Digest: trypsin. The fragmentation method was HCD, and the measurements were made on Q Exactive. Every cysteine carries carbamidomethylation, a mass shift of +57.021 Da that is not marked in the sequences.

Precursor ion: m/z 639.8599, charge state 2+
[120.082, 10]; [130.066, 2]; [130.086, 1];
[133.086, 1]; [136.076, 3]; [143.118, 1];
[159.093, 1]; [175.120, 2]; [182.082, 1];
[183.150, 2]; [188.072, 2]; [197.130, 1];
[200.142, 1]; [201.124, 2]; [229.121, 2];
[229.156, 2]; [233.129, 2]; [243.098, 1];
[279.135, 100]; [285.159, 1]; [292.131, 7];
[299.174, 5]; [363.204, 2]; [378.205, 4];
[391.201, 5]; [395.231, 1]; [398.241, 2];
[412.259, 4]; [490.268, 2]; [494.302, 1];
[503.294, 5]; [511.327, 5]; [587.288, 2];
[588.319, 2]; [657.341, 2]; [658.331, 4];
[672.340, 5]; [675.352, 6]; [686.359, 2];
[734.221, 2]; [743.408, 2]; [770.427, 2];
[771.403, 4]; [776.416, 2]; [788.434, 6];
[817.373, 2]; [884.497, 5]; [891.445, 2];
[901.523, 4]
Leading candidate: SGFVVNALLVPY
How sure: secure
Mods: none
Calculated mass: 1277.7020 Da
Precursor error: +2.6 ppm
Cleavages seen: 8 of 11
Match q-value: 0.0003
Measured neutral mass: 1277.705 Da
Termini: one end was not made by the enzyme
Stretches of unproven order: S1-F3, N6-A7
Annotated peaks:
y1	182.082
y2	279.135
y3	378.205
b3	292.131
b4	391.201
b5	490.268
b7	675.352
b8	788.434
b9	901.523
b6-NH3	587.288
b7-H2O	657.341
b7-NH3	658.331
b8-H2O	770.427
b8-NH3	771.403
b9-NH3	884.497
a4	363.204
int. VP	197.130
int. VNA	285.159
int. NAL	299.174
int. VNAL	398.241
int. NALL	412.259
imm. F	120.082
imm. Y	136.076